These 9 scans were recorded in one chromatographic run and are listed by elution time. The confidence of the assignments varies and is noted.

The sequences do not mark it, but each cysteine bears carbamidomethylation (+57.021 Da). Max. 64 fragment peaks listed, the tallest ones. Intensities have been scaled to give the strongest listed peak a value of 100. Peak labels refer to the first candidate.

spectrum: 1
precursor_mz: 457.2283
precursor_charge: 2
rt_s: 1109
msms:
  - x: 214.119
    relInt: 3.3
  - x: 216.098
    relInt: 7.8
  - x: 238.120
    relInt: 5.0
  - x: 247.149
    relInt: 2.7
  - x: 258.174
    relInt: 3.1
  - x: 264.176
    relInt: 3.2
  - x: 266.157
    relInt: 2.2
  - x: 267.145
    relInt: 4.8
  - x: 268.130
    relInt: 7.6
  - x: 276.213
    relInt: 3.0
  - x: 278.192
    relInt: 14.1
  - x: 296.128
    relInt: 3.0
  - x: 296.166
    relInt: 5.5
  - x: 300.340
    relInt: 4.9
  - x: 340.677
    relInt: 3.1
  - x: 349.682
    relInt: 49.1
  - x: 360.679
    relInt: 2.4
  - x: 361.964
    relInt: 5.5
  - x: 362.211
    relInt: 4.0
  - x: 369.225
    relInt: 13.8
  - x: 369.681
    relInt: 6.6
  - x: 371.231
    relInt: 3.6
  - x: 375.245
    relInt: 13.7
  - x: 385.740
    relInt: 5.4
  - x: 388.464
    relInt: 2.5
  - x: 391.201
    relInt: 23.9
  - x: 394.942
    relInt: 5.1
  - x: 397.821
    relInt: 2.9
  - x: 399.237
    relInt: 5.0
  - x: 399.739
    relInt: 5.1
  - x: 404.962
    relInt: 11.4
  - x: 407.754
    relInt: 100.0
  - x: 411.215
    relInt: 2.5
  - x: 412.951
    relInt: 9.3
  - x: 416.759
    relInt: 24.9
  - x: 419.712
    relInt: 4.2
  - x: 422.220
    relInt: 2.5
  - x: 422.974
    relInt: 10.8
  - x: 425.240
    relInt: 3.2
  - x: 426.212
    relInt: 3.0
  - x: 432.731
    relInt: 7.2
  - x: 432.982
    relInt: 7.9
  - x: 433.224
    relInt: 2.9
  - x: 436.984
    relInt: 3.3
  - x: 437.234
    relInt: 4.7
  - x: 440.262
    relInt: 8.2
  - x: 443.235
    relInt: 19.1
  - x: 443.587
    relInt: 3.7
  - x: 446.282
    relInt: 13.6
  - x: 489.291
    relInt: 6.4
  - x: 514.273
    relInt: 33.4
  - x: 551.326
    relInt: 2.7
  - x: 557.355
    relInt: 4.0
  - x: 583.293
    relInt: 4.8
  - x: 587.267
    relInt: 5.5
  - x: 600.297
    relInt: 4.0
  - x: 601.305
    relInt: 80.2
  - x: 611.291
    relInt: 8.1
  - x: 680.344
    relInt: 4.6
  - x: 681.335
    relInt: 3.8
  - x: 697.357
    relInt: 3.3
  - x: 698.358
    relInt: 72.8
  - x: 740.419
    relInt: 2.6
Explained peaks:
m/z 296.166: y2 +DR(+6)
m/z 443.235: y3 +F
m/z 514.273: y4 +A
m/z 601.305: y5 +S
m/z 698.358: y6 +P
m/z 349.682: y6^2
m/z 216.098: b3 +GGT
m/z 426.212: y3-NH3
m/z 583.293: y5-H2O
m/z 680.344: y6-H2O
m/z 681.335: y6-NH3
m/z 340.677: y6-H2O^2
m/z 391.201: y7-H2O^2
m/z 419.712: y8-H2O^2
Sequence: GGTPSAFDR(+6) (99%)

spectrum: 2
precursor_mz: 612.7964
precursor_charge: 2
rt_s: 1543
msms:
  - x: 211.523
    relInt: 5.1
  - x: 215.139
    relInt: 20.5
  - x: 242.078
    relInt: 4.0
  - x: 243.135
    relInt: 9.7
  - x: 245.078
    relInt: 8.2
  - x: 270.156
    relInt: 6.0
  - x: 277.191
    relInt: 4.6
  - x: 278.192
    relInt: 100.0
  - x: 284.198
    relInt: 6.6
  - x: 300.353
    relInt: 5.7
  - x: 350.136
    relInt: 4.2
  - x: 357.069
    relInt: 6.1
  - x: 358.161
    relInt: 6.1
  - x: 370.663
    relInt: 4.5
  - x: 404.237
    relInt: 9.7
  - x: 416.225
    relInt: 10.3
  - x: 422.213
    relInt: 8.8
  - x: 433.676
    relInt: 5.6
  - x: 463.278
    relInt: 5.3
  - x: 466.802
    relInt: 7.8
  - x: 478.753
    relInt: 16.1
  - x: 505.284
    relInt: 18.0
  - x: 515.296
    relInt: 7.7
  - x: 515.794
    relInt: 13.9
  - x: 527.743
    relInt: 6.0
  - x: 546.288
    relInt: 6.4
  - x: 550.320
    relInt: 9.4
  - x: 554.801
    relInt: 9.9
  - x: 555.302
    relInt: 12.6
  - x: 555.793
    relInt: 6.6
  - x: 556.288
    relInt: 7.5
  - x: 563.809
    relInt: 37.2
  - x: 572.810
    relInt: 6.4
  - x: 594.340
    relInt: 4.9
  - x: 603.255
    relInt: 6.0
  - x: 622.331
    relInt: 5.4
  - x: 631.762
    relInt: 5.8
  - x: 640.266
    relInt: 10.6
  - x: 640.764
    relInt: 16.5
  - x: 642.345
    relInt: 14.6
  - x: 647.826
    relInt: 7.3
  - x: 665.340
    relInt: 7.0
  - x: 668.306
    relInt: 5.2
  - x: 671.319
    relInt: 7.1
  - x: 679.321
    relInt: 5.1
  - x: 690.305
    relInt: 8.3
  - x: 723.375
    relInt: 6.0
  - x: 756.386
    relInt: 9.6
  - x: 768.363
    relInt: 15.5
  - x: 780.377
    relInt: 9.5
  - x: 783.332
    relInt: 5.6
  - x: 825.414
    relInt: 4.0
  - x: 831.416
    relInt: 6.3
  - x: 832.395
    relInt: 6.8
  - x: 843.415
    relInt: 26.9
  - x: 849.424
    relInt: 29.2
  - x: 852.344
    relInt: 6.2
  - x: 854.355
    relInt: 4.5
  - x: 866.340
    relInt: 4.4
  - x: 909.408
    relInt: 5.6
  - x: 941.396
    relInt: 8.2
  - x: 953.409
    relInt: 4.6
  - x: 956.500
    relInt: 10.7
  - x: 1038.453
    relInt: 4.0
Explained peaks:
m/z 278.192: y2 +PR(+6)
m/z 603.255: y5 +TGS(ph)
m/z 370.663: y6^2 +H
m/z 854.355: y7 +N
m/z 941.396: y8 +S
m/z 527.743: y9^2 +L
m/z 284.198: b3 +GLL
m/z 622.331: b6 +SNH
m/z 723.375: b7 +T
m/z 404.237: y4-H3PO4
m/z 505.284: y5-H3PO4
m/z 642.345: y6-H3PO4
m/z 756.386: y7-H3PO4
m/z 843.415: y8-H3PO4
m/z 422.213: y8-H3PO4^2
m/z 956.500: y9-H3PO4
m/z 478.753: y9-H3PO4^2
m/z 849.424: b9-H3PO4
m/z 594.340: a6
m/z 563.809: precursor-H3PO4^2
Sequence: GLLSNHTGS(ph)PR(+6) (99%)

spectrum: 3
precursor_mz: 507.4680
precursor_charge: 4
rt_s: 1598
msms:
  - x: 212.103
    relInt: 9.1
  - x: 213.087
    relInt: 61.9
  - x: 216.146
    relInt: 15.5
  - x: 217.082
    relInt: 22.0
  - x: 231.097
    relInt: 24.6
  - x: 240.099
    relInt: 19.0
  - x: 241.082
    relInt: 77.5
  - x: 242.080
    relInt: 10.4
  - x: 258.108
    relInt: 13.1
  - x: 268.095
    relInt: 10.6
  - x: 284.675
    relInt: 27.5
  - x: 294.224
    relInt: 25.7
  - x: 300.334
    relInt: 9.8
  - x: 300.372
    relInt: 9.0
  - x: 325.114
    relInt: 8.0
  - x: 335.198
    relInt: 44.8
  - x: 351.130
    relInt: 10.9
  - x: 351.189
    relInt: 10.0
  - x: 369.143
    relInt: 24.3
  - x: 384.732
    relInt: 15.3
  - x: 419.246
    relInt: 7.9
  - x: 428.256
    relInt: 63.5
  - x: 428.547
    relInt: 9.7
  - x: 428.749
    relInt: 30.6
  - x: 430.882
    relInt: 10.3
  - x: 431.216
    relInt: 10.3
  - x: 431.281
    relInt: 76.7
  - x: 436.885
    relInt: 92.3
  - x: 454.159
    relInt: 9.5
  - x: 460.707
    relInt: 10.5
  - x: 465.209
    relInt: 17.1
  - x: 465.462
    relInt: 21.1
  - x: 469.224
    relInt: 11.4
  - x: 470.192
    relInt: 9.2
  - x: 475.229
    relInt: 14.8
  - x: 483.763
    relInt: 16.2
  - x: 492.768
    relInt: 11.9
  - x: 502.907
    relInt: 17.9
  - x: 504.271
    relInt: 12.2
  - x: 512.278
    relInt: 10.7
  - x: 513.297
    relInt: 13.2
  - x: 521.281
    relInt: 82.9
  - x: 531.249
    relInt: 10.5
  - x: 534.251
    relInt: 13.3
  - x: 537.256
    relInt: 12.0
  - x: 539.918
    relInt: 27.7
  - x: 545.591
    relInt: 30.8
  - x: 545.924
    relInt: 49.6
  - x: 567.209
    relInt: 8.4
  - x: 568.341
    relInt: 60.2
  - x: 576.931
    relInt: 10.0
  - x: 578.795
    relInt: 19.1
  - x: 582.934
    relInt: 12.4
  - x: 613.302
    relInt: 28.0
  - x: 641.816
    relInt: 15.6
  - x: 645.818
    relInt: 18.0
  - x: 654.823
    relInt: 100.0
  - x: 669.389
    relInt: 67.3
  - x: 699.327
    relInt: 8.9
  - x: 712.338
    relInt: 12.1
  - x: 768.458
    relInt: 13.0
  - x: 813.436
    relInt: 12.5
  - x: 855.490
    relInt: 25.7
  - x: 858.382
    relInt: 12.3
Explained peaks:
m/z 294.224: y2 +IR(+6)
m/z 431.281: y3 +H
m/z 216.146: y3^2
m/z 568.341: y4 +H
m/z 284.675: y4^2
m/z 669.389: y5 +T
m/z 335.198: y5^2
m/z 768.458: y6 +V
m/z 384.732: y6^2
m/z 855.490: y7 +S
m/z 492.768: y8^2 +E
m/z 521.281: y9^2 +G
m/z 578.795: y10^2 +D
m/z 419.246: y7-H2O^2
m/z 483.763: y8-H2O^2
m/z 512.278: y9-H2O^2
m/z 613.302: y11-H3PO4^2
m/z 241.082: b2-H2O
m/z 369.143: b3-H2O
m/z 470.192: b4-H2O
m/z 231.097: a2
m/z 217.082: internal-TD
m/z 240.099: internal-EQ-H2O
m/z 258.108: internal-EQ
Sequence: EEQTDTS(ph)DGESVTHHIR(+6) (80%); alternatively EEQTDT(ph)SDGESVTHHIR(+6) (10%); alternatively EEQT(ph)DTSDGESVTHHIR(+6) (5%)

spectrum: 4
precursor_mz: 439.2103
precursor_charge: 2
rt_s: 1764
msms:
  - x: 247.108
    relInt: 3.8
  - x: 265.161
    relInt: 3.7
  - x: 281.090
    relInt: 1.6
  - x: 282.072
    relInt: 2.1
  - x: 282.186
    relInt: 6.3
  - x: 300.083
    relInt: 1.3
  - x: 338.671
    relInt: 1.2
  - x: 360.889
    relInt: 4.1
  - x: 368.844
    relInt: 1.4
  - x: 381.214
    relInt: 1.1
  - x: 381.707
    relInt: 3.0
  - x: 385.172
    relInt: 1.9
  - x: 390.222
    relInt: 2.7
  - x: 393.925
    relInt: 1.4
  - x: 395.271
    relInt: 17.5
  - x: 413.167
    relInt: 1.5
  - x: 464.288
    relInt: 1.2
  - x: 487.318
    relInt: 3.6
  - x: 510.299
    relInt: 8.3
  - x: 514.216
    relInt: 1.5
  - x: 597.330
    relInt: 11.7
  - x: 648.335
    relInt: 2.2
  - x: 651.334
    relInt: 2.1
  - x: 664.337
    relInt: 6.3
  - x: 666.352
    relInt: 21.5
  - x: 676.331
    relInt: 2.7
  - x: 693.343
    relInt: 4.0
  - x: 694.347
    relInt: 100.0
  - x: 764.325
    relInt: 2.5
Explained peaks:
m/z 282.186: y2 +TR(+6)
m/z 395.271: y3 +L
m/z 510.299: y4 +D
m/z 597.330: y5 +S
m/z 764.325: y6 +S(ph)
m/z 281.090: b2 +LS(ph)
m/z 265.161: y2-NH3
m/z 666.352: y6-H3PO4
m/z 385.172: b4-H3PO4
m/z 390.222: precursor-H3PO4^2
Sequence: LS(ph)SDLTR(+6) (95%)

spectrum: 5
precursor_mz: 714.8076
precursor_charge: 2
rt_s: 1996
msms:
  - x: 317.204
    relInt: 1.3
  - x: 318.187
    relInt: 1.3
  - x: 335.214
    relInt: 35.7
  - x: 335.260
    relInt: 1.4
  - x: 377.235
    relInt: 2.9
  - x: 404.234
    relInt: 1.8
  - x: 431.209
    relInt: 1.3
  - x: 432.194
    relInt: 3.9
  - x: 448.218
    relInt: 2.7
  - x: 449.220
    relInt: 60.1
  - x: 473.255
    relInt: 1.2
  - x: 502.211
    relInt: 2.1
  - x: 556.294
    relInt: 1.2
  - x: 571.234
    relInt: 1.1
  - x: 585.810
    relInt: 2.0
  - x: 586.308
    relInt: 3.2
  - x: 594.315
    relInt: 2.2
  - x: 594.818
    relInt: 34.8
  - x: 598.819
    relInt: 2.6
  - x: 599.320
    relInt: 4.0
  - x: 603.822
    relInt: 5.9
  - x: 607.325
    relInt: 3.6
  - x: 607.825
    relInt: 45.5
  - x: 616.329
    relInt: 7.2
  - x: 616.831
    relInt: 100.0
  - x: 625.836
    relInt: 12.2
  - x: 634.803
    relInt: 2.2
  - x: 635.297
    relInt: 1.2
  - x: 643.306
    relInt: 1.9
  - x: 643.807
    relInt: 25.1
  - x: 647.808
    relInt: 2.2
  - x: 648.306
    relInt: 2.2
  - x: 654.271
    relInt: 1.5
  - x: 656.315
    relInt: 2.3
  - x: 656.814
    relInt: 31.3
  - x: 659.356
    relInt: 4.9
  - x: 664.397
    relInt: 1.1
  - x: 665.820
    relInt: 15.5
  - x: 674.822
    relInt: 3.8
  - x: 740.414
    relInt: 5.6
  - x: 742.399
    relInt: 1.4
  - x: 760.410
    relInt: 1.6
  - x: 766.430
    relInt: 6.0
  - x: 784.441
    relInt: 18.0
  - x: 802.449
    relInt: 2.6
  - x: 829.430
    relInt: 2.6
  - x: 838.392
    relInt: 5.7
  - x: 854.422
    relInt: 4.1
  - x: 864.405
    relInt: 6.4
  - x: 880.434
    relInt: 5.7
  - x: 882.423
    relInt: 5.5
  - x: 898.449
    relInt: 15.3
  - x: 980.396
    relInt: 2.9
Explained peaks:
m/z 335.214: y3 +PGR(+6)
m/z 502.211: y4 +S(ph)
m/z 980.396: y8
m/z 449.220: b4
m/z 659.356: b6 +PL
m/z 760.410: b7 +T
m/z 317.204: y3-H2O
m/z 318.187: y3-NH3
m/z 404.234: y4-H3PO4
m/z 571.234: y5-H3PO4
m/z 882.423: y8-H3PO4
m/z 431.209: b4-H2O
m/z 432.194: b4-NH3
m/z 742.399: b7-H2O
m/z 829.430: b8-H3PO4
m/z 665.820: precursor-H3PO4^2
Sequence: R(+6)GNDPLTS(ph)S(ph)PGR(+6) (90%)

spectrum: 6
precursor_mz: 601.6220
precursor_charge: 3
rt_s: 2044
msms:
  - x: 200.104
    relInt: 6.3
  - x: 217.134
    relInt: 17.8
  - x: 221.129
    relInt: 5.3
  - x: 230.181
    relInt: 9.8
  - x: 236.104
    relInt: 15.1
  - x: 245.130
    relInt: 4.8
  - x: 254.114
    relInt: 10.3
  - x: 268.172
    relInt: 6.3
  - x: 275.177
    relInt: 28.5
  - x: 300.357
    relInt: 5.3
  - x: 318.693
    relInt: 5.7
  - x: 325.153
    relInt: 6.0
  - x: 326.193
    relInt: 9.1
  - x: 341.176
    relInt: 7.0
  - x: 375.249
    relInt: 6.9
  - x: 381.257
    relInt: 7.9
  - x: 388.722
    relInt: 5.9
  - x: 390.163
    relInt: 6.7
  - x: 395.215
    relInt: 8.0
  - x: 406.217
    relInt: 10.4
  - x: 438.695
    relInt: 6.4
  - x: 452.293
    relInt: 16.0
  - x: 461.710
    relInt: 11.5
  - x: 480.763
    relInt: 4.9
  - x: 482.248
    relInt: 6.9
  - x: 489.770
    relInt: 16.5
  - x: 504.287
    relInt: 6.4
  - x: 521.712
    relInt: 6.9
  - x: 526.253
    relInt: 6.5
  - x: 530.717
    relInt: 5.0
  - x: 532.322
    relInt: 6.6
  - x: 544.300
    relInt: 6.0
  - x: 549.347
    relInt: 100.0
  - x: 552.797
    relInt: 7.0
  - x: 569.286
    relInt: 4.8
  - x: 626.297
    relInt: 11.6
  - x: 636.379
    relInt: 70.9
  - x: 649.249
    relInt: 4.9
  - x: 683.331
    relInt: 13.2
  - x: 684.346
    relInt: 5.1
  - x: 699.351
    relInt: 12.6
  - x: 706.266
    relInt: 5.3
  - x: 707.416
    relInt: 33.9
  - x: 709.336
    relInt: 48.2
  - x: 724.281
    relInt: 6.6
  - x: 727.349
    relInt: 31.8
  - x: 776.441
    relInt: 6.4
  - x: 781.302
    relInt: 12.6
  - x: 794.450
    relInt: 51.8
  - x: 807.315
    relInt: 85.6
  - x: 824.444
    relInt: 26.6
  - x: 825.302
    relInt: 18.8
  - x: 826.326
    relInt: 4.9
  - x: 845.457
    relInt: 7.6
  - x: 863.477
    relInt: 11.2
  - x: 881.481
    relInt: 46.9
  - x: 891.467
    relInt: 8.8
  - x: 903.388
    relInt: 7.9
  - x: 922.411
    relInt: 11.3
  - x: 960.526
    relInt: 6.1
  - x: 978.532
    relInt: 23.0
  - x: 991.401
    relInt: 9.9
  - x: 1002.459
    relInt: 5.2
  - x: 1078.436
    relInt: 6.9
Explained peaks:
m/z 268.172: y2 +SR(+6)
m/z 381.257: y3 +L
m/z 452.293: y4 +A
m/z 549.347: y5 +P
m/z 275.177: y5^2
m/z 636.379: y6 +S
m/z 318.693: y6^2
m/z 707.416: y7 +A
m/z 794.450: y8 +S
m/z 881.481: y9 +S
m/z 978.532: y10 +P
m/z 489.770: y10^2
m/z 326.193: b2 +R(+6)Y
m/z 724.281: b6
m/z 532.322: y5-NH3
m/z 776.441: y8-H2O
m/z 388.722: y8-H2O^2
m/z 863.477: y9-H2O
m/z 960.526: y10-H2O
m/z 480.763: y10-H2O^2
m/z 395.215: b3-H3PO4
m/z 482.248: b4-H3PO4
m/z 649.249: b5-H2O
m/z 626.297: b6-H3PO4
m/z 706.266: b6-H2O
m/z 727.349: b7-H3PO4
m/z 807.315: b7-H2O
m/z 991.401: b9-H2O
m/z 1078.436: b10-H2O
Sequence: R(+6)YS(ph)SSGTPSSASPALSR(+6) (70%); alternatively R(+6)YSS(ph)SGTPSSASPALSR(+6) (20%); alternatively R(+6)YSSS(ph)GTPSSASPALSR(+6) (5%)

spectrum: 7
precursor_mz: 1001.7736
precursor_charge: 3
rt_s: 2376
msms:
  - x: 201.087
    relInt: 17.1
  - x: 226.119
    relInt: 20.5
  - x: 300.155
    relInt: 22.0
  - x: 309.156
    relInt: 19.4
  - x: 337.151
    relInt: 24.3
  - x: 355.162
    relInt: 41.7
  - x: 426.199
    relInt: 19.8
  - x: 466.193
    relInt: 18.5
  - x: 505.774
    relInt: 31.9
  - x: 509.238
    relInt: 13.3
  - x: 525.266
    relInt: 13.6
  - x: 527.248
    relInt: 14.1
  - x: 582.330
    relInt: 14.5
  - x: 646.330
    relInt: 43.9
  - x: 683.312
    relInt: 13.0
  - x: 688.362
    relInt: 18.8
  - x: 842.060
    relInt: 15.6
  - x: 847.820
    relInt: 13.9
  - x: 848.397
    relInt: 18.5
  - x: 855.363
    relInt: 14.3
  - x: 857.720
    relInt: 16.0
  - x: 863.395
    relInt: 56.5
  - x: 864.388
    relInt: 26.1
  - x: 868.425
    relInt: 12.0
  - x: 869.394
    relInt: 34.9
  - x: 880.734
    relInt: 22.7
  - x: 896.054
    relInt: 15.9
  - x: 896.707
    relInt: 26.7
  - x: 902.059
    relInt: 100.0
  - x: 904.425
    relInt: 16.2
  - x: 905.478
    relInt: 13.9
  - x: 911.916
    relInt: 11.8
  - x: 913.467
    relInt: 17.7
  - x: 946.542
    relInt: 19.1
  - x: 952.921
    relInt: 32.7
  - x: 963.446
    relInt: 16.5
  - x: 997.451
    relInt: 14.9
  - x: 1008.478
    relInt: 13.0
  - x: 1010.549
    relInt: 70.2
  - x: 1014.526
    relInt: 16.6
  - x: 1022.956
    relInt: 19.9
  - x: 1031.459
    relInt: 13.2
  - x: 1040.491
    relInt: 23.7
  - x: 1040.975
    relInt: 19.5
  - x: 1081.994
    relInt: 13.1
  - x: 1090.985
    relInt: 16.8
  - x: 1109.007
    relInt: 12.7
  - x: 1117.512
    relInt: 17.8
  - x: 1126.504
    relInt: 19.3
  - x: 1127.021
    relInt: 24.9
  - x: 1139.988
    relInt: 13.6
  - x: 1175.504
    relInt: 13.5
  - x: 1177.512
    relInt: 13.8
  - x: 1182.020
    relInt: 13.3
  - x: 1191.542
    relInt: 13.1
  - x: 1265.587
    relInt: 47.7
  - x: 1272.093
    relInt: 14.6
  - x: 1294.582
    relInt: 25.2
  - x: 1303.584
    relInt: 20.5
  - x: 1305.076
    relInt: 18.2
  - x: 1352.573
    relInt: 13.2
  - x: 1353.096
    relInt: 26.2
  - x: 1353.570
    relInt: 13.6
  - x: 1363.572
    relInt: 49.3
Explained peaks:
m/z 646.330: y5
m/z 1010.549: y9
m/z 505.774: y9^2
m/z 911.916: y17^2
m/z 1139.988: y21^2
m/z 1175.504: y22^2 +A
m/z 1352.573: y26^2
m/z 902.059: y26^3
m/z 300.155: b3 +VAE
m/z 525.266: b6 +PGA
m/z 582.330: y5-CH4SO
m/z 946.542: y9-CH4SO
m/z 997.451: y19-NH3^2
m/z 1040.491: y20-H3PO4^2
m/z 1090.985: y21-H3PO4^2
m/z 1126.504: y22-H3PO4^2
m/z 1303.584: y26-H3PO4^2
m/z 226.119: internal-PGA
m/z 355.162: internal-AEPG
m/z 426.199: internal-PGAEA
m/z 527.248: internal-PGAEAT
Sequence: VAEPGAEATS(ph)STGEESGSEHPPAVPM(ox)HNK(+4) (30%); alternatively VAEPGAEAT(ph)SSTGEESGSEHPPAVPM(ox)HNK(+4) (25%); alternatively VAEPGAEATSS(ph)TGEESGSEHPPAVPM(ox)HNK(+4) (20%); alternatively VAEPGAEATSST(ph)GEESGSEHPPAVPM(ox)HNK(+4) (10%)

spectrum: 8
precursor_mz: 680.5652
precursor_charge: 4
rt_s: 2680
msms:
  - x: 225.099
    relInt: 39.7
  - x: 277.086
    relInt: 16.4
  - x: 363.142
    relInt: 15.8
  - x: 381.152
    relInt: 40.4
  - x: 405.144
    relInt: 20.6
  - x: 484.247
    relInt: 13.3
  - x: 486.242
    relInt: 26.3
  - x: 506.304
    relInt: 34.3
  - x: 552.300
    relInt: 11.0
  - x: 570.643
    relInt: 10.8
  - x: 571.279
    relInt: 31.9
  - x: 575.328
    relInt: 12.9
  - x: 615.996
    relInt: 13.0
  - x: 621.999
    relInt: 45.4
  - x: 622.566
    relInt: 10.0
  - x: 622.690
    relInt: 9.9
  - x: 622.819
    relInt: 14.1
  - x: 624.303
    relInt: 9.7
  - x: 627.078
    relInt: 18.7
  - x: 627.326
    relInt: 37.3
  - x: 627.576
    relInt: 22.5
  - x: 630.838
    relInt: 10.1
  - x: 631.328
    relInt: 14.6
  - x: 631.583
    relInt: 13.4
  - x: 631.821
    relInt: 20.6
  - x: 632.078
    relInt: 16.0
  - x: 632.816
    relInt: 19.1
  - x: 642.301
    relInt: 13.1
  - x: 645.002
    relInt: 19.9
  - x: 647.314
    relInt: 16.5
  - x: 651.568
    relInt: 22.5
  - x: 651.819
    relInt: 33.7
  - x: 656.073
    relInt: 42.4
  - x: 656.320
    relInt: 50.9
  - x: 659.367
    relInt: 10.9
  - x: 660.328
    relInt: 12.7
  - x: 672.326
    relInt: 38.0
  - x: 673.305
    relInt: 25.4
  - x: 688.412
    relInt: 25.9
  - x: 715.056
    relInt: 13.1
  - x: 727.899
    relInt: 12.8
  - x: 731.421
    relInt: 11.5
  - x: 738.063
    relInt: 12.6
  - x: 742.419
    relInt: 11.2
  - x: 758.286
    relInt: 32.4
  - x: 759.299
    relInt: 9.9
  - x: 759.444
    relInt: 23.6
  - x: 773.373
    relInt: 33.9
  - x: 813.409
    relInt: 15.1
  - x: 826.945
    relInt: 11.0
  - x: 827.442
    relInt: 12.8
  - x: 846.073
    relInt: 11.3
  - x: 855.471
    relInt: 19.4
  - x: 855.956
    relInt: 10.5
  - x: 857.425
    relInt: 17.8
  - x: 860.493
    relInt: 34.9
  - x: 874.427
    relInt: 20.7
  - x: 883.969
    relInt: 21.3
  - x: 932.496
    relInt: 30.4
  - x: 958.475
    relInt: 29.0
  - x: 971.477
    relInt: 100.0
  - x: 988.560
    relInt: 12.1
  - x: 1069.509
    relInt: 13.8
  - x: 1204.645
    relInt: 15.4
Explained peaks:
m/z 484.247: y4
m/z 571.279: y5 +S
m/z 672.326: y6 +T
m/z 773.373: y7 +T
m/z 874.427: y8 +T
m/z 971.477: y9 +P
m/z 486.242: y9^2
m/z 552.300: y10^2 +K(+4)
m/z 1204.645: y11 +T
m/z 659.367: y12^2 +L
m/z 727.899: y13^2 +H
m/z 826.945: y15^2 +PT
m/z 570.643: y16^3 +G
m/z 883.969: y17^2 +G
m/z 932.496: y18^2 +P
m/z 621.999: y18^3
m/z 225.099: b2 +HS
m/z 381.152: b4-H3PO4
m/z 758.286: b7-H3PO4
m/z 1069.509: b21-H3PO4^2
m/z 656.073: precursor-H3PO4^4
m/z 656.320: precursor-H3PO4^4 iso1
m/z 827.442: y15^2 iso1
Sequence: HSSS(ph)PLS(ph)PGGPTHLTK(+4)PTTTSSSER(+6) (75%); alternatively HSS(ph)SPLS(ph)PGGPTHLTK(+4)PTTTSSSER(+6) (20%)

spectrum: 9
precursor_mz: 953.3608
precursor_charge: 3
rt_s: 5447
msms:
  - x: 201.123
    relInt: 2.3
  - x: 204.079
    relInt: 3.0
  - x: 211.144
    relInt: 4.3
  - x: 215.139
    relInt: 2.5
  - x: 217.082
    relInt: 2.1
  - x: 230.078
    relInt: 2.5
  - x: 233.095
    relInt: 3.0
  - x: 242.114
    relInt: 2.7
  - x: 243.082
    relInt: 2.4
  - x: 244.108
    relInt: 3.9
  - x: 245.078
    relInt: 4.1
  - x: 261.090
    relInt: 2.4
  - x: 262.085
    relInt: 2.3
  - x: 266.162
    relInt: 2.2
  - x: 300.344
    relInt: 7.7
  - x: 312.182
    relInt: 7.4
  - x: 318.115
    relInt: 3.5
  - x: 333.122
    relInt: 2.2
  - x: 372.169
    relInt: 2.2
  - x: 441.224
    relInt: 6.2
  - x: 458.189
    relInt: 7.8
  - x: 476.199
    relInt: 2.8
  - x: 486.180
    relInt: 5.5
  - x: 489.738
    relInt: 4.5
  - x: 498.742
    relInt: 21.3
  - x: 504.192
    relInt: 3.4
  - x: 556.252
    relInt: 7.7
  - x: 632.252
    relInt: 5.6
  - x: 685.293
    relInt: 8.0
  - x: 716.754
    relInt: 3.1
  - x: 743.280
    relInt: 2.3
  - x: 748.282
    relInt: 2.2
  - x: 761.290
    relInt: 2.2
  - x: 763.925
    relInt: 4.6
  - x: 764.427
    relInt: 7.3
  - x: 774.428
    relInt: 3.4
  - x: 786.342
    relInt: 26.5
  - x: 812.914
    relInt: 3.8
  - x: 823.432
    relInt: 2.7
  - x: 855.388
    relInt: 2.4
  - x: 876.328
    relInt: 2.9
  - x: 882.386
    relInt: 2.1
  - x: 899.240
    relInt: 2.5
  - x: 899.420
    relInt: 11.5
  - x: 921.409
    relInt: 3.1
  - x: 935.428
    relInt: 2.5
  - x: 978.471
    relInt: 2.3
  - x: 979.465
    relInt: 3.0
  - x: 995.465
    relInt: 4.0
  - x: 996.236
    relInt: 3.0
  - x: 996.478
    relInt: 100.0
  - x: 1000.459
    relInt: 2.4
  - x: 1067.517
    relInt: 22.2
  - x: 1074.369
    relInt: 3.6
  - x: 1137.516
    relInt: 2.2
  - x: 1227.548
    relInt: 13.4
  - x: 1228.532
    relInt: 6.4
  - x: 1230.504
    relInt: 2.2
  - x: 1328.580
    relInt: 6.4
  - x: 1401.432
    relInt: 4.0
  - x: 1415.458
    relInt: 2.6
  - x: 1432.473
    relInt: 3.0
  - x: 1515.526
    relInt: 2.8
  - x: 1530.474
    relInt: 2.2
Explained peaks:
m/z 312.182: y2 +MR(+6)
m/z 441.224: y3 +E
m/z 556.252: y4 +D
m/z 685.293: y5 +E
m/z 786.342: y6 +T
m/z 899.420: y7 +L
m/z 996.478: y8 +P
m/z 498.742: y8^2
m/z 1067.517: y9 +A
m/z 1227.548: y10 +C
m/z 1328.580: y11 +T
m/z 261.090: b2 +EM
m/z 318.115: b3 +G
m/z 504.192: b4 +W
m/z 632.252: b5 +Q
m/z 761.290: b6 +E
m/z 876.328: b7 +D
m/z 1401.432: b11
m/z 1530.474: b12 +E
m/z 978.471: y8-H2O
m/z 489.738: y8-H2O^2
m/z 243.082: b2-H2O
m/z 486.180: b4-H2O
m/z 743.280: b6-H2O
m/z 233.095: a2
m/z 476.199: a4
m/z 211.144: internal-PL
m/z 215.139: internal-LT
m/z 217.082: internal-ED-CO
m/z 230.078: internal-ND
m/z 244.108: internal-GW
m/z 245.078: internal-ED
m/z 262.085: internal-TC
m/z 333.122: internal-TCA
m/z 372.169: internal-GWQ
Sequence: EMGWQEDS(ph)ENDETCAPLTEDEMR(+6) (99%)

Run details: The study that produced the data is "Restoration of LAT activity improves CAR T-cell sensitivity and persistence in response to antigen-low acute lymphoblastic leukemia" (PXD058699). Material from Homo sapiens was analysed. SDS/TCEP lysis, SP3 digestion with Lys-C/trypsin, TiO2 then Fe-NTA phosphopeptide enrichment, high-pH C18 fractionation into 12 concatenated fractions; SILAC (light/medium/heavy) analysed on Q Exactive HF-X. Peptides were produced with trypsin as the protease. Spectra were recorded on Q Exactive HF-X using HCD fragmentation.